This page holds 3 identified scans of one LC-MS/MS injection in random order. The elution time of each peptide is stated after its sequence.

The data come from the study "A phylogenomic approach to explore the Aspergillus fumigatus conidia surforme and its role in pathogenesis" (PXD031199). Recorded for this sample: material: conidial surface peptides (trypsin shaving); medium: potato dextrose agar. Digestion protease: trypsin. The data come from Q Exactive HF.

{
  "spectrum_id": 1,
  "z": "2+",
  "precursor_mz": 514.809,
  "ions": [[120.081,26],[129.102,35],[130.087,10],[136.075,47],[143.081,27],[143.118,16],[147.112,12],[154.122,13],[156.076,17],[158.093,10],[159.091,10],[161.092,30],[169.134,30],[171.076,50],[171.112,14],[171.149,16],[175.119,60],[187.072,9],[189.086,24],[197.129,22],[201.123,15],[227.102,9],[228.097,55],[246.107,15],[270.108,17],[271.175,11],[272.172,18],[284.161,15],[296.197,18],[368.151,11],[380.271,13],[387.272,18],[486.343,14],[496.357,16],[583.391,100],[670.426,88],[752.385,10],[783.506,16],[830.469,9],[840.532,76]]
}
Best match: STGLSPVVLR (0.99)
Ions assigned:
- internal GL-CO, 143.12
- y1-NH3, 158.09
- a2, 161.09
- internal PV-CO, 169.13
- b2-H2O, 171.08
- internal GL, 171.11
- y1, 175.12
- b2, 189.09
- internal PV, 197.13
- internal LS, 201.12
- b3-H2O, 228.10
- b3, 246.11
- y2-NH3, 271.18
- internal SPV, 284.16
- internal PVV, 296.20
- y3, 387.27
- y4, 486.34
- y5, 583.39
- y6, 670.43
- y7, 783.51
- y8, 840.53
RT: 46.1 min

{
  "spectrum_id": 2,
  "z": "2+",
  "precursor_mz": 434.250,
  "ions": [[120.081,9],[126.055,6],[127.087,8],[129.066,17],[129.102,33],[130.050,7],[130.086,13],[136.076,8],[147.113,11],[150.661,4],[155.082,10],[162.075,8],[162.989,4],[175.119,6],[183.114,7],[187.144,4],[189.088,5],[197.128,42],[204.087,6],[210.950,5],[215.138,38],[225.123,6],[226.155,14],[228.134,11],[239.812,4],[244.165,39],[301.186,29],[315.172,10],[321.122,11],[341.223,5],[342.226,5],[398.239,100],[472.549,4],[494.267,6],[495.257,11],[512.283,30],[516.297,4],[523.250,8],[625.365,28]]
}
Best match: EIINPGPK (0.99)
Ions assigned:
- internal PG-CO, 127.09
- y1-H2O, 129.10
- y1-NH3, 130.09
- y1, 147.11
- internal PG, 155.08
- a2, 215.14
- b2-H2O, 225.12
- y2-H2O, 226.16
- internal IN, 228.13
- y2, 244.17
- y3, 301.19
- y4, 398.24
- y5-NH3, 495.26
- y5, 512.28
- y6, 625.37
RT: 26.9 min

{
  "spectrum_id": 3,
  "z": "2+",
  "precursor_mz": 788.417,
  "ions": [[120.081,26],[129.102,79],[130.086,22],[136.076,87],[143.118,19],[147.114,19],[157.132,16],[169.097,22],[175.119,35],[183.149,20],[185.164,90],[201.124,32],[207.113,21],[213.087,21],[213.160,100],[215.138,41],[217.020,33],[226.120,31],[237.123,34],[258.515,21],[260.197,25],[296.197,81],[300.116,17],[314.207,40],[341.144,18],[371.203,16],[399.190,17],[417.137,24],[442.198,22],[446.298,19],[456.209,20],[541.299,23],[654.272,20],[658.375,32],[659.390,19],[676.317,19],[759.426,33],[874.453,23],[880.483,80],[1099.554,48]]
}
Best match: LVTYPQDTPDSVIK (0.99)
Ions assigned:
- y1-H2O, 129.10
- y1-NH3, 130.09
- imm Y, 136.08
- y1, 147.11
- a2, 185.16
- internal VT, 201.12
- internal PD, 213.09
- b2, 213.16
- internal PQ, 226.12
- y2, 260.20
- b3-H2O, 296.20
- internal PDS, 300.12
- b3, 314.21
- internal PQD, 341.14
- internal PDSV, 399.19
- y4, 446.30
- internal PQDTPD, 654.27
- y6, 658.38
- y7, 759.43
- y8, 874.45
- y10, 1099.55
RT: 45.5 min